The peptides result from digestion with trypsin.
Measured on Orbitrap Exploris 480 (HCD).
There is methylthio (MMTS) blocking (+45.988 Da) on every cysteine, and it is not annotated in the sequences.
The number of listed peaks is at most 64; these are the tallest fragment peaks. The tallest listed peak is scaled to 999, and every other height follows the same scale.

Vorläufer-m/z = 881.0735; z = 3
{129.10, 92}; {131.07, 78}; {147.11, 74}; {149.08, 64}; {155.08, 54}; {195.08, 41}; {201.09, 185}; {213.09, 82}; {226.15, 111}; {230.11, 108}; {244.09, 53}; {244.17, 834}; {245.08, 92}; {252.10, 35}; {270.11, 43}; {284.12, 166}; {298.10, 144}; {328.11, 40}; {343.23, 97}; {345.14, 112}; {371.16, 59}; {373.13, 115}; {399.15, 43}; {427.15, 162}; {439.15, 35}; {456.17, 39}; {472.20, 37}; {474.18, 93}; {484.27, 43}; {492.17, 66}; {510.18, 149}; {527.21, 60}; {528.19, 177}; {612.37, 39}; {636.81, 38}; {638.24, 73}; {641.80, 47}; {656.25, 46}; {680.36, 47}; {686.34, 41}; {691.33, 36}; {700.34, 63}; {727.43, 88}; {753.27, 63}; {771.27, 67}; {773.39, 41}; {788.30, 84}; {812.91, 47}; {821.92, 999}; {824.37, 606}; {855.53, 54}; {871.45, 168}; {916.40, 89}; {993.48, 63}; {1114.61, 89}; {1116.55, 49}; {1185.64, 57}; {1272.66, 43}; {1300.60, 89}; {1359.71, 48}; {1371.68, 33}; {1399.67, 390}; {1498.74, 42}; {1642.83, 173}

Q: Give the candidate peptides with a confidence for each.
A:
  [Gln->pyro-Glu]-QDAETQDEVPGESSAGSDKPSTVVPK, secure

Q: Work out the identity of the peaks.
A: 129.10 [y1-H2O] | 147.11 [y1] | 155.08 [internal PG] | 201.09 [internal AE] | 226.15 [y2-H2O] | 230.11 [internal TQ] | 244.09 [internal QD] | 244.17 [y2] | 245.08 [internal DE] | 270.11 [a3] | 284.12 [internal PGE] | 298.10 [b3] | 343.23 [y3] | 345.14 [internal TQD] | 371.16 [internal PGES] | 373.13 [internal QDE] | 399.15 [a4] | 427.15 [b4] | 472.20 [internal QDEV] | 474.18 [internal ETQD] | 484.27 [internal PSTVV] | 510.18 [b5-H2O] | 528.19 [b5] | 612.37 [y6-H2O] | 638.24 [b6-H2O] | 656.25 [b6] | 680.36 [y14(2+)] | 727.43 [y7] | 753.27 [b7-H2O] | 771.27 [b7] | 773.39 [y16(2+)] | 812.91 [y17-H2O(2+)] | 821.92 [y17(2+)] | 855.53 [y8] | 871.45 [y18(2+)] | 993.48 [y20(2+)] | 1114.61 [y11] | 1185.64 [y12] | 1272.66 [y13] | 1359.71 [y14] | 1642.83 [y17]

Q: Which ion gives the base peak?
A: m/z 821.92 = y17(2+); the last 17 residues (PGESSAGSDKPSTVVPK), charge 2+.

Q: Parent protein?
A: VPS9 domain-containing protein (AXG93_4875s1520, A0A176WQ45), residues 415 to 440.

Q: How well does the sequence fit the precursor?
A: By calculation the m/z is 881.0752, which means an error of -2.0 ppm.

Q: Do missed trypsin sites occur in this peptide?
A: Missed cleavages: none.